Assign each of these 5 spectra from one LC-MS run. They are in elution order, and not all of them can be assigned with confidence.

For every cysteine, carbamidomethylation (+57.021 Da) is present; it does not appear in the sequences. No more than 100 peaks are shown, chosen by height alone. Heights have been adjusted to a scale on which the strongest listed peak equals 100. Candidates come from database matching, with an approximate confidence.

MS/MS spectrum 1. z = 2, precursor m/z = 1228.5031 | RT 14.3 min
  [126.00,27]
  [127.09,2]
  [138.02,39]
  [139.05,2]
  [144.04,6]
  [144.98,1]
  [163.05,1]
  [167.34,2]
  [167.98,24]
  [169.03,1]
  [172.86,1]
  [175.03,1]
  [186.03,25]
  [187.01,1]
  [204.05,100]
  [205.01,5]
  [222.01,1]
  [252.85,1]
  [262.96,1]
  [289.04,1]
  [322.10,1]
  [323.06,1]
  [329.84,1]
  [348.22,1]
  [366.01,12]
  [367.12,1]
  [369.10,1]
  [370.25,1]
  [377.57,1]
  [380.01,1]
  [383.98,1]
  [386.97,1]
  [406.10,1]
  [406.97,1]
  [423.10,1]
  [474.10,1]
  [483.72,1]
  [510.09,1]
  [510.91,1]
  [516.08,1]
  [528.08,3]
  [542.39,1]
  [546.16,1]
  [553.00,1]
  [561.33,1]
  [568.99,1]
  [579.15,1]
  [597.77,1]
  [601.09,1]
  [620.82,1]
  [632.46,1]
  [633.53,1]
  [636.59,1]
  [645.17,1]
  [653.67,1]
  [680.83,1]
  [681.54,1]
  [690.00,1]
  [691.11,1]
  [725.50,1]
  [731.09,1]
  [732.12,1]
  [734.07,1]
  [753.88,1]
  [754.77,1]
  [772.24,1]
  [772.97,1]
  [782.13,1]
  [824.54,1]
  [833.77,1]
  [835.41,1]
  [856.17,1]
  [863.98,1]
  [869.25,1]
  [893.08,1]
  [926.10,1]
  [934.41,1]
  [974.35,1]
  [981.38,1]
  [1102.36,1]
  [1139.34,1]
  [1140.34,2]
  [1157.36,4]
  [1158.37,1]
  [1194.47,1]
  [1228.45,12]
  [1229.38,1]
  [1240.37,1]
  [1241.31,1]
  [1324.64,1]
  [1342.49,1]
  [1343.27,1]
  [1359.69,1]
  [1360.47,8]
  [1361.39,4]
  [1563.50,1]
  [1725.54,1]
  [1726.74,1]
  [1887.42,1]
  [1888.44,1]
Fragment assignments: no assignments
Candidates: none found
Precursor neutral mass: 2454.992 Da

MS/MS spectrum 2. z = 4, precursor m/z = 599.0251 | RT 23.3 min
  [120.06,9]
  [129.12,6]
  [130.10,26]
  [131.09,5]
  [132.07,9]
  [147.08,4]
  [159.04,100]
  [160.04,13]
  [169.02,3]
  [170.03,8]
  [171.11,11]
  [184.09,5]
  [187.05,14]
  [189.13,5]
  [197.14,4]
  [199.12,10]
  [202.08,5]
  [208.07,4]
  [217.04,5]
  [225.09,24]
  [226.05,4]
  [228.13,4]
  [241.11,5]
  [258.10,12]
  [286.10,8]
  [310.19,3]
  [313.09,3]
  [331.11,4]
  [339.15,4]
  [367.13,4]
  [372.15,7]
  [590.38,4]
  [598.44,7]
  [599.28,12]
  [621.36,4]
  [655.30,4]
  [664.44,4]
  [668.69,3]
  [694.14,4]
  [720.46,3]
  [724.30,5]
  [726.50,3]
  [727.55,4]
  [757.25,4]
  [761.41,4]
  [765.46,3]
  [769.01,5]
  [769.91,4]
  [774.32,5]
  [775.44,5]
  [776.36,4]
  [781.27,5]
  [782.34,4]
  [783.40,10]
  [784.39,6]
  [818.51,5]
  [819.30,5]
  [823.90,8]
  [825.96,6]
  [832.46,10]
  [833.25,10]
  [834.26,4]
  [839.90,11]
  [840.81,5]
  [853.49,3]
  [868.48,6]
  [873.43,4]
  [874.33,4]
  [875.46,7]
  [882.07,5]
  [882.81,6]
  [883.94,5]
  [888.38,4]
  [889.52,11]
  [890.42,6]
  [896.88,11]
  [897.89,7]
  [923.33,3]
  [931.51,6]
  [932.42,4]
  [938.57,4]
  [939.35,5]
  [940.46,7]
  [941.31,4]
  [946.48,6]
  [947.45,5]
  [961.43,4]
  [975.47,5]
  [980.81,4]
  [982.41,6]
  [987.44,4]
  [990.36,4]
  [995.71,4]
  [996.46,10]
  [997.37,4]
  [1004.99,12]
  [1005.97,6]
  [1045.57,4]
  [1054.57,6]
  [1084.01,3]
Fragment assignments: no assignments
Candidates: no reliable match
Precursor neutral mass: 2392.071 Da

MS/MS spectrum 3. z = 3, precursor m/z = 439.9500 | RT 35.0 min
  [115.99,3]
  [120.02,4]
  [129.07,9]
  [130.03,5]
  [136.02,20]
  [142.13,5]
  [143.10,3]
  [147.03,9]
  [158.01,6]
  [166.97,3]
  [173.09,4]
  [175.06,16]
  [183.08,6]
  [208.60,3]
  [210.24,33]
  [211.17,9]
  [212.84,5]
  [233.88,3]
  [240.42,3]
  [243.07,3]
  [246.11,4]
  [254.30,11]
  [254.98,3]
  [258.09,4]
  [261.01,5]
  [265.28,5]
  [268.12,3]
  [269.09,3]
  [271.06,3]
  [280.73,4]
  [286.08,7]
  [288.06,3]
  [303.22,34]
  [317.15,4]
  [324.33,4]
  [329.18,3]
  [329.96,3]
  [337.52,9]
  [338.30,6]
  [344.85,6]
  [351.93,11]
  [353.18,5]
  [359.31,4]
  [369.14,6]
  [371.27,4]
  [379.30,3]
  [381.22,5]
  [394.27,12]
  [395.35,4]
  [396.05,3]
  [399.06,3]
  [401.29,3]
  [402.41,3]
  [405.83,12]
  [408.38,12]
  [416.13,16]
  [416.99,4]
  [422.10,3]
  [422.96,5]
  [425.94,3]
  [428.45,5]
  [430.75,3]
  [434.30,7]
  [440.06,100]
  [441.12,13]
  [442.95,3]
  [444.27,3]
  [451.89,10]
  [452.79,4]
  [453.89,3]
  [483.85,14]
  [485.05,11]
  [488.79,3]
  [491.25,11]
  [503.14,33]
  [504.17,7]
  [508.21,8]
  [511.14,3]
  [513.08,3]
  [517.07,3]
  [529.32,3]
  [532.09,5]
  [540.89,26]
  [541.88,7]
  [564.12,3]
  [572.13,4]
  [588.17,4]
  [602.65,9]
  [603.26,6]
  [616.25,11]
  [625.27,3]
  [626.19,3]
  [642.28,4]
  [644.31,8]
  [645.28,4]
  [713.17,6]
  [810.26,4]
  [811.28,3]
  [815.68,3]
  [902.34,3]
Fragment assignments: no assignments
Candidates: no reliable match
Precursor neutral mass: 1316.828 Da

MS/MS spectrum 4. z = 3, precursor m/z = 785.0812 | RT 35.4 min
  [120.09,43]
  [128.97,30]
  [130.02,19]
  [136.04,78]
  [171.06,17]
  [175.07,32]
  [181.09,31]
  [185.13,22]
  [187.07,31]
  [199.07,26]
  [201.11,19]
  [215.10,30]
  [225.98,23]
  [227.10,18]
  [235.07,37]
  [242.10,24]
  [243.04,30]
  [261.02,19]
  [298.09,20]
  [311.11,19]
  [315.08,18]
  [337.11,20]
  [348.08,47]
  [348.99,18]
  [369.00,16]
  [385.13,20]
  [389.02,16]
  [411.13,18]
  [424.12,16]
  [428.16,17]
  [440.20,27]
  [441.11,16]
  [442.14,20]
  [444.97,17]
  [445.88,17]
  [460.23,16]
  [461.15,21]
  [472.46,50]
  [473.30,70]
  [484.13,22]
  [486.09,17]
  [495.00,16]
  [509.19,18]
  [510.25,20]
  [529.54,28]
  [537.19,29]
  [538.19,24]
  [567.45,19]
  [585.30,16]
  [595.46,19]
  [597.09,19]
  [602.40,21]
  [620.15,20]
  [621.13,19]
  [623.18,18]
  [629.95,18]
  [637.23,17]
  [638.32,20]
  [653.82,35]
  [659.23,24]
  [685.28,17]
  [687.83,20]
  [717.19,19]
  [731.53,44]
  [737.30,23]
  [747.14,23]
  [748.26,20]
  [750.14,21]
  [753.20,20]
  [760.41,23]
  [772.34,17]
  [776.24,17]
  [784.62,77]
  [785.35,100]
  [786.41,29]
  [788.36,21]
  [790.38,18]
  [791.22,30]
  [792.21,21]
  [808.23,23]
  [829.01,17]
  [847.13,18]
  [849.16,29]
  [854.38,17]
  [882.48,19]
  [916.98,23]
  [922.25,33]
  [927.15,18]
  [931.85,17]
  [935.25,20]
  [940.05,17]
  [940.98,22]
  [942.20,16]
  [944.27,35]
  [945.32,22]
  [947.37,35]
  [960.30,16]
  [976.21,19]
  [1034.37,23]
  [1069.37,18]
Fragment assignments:
  261.02 y_2+ +NK
  473.30 y_4+ +LV
  659.23 y_6+ +AD
  760.41 y_7+ +T
  947.37 y_18++
  235.07 b_2+ +YA
  348.08 b_3+ +L
  461.15 b_4+ +I
  940.98 b_18++
  243.04 y_2-H2O+
  136.04 immonium Y
Candidates:
1) YALIPGTLNTYADSLTADLVNK [95%]
Formula: C106H169N25O35 | Precursor mass error: +0.2 ppm | Matched intensity: 16% | Bonds covered: 7 of 21 | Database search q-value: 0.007 | Species: Drosophila melanogaster | Precursor neutral mass: 2352.222 Da

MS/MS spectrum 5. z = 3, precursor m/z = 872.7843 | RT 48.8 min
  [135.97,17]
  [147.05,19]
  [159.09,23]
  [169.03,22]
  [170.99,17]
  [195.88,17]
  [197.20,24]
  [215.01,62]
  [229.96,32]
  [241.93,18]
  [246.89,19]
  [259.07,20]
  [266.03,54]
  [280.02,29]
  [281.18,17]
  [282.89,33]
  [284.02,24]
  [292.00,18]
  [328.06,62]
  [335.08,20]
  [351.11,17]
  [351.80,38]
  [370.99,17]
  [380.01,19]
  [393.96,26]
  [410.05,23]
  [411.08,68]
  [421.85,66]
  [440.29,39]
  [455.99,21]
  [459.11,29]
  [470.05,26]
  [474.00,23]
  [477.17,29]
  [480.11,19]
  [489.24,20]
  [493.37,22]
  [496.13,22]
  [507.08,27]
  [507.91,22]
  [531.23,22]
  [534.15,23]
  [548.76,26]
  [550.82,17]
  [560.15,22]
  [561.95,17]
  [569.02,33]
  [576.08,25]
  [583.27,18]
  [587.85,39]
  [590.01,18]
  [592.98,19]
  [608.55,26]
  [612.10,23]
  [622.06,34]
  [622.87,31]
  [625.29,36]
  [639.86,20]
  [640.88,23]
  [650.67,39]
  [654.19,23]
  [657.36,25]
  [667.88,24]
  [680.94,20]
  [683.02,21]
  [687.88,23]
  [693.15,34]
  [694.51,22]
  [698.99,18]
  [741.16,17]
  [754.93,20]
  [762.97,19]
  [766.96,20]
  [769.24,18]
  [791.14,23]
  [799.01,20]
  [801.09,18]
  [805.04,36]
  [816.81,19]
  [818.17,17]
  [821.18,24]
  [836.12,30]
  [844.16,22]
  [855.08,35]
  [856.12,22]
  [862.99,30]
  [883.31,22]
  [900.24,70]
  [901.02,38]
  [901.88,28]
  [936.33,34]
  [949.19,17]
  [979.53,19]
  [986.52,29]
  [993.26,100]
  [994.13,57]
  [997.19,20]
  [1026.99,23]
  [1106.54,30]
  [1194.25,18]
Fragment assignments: no assignments
Candidates: unknown
Precursor neutral mass: 2615.331 Da

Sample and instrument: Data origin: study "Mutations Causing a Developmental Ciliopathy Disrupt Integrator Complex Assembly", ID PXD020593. The study covers Drosophila melanogaster and Homo sapiens. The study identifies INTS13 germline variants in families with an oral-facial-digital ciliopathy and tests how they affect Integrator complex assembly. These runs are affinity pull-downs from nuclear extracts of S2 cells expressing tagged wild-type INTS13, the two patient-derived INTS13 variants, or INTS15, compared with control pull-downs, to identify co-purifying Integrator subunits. Recorded for this sample: strain: S2. Digestion: trypsin. Acquisition instrument: Orbitrap Fusion. Fragment tolerance: 0.5 m/z.